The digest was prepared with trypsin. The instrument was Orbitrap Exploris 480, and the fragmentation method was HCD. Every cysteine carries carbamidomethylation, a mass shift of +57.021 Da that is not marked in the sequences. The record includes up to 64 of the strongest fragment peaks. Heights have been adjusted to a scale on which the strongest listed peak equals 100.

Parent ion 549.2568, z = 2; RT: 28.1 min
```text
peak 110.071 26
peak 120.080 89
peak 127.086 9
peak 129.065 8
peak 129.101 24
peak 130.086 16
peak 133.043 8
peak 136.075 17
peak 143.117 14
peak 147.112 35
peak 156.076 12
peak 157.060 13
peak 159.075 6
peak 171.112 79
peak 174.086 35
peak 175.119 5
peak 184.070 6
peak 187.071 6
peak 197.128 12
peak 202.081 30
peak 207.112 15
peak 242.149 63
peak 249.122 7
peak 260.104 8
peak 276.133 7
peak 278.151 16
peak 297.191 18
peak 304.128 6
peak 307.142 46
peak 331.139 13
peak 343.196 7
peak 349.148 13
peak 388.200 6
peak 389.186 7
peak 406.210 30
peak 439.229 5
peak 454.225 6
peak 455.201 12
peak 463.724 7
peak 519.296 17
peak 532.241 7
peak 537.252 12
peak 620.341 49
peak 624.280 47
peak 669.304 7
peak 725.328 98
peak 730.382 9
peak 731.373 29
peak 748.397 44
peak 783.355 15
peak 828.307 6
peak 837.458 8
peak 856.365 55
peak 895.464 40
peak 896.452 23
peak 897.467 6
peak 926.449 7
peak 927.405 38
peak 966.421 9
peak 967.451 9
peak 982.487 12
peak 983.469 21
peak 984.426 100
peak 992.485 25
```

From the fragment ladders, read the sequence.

Precursor record: m/z 549.2568 | charge 2+ | neutral mass 1096.499 Da.

In the y series, reading runs from the C-terminus and begins at water plus a proton (19.018):
y1 147.112: +128.094 = K
y2 307.142: +160.030 = C(+57.02)
y3 406.210: +99.068 = V
y4 537.252: +131.042 = M
y5 624.280: +87.028 = S
y6 725.328: +101.048 = T
y7 856.365: +131.037 = M
y8 927.405: +71.040 = A
y9 984.426: +57.021 = G
What remains between the final y ion and the whole peptide (MH+)? 113.08 = L/I

With a proton (1.007) as the starting point, the b ladder from the N-terminus reads:
b2 171.112: +170.105 = a gap (could be A + V, or G + L/I, in either order)
b3 242.149: +71.037 = A

We match the spectrum to LGAMTSMVCK, calculated mass 1096.508 Da. Note that the steps do not separate L from I.

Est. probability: 0.99
Identified fragments:
- y1 +K, 147.112
- y2 +C, 307.142
- y3 +V, 406.210
- y4 +M, 537.252
- y5 +S, 624.280
- y6 +T, 725.328
- y7 +M, 856.365
- y8 +A, 927.405
- y9 +G, 984.426
- b2 +LG, 171.112
- b3 +A, 242.149
- y1-H2O, 129.101
- y1-NH3, 130.086
- y3-H2O, 388.200
- y3-NH3, 389.186
- y5-NH3²⁺, 304.128
- y8-H2O²⁺, 455.201
- y9-H2O, 966.421
- a2, 143.117
- int. GA, 129.065
- int. VC, 260.104
- imm C(cam), 133.043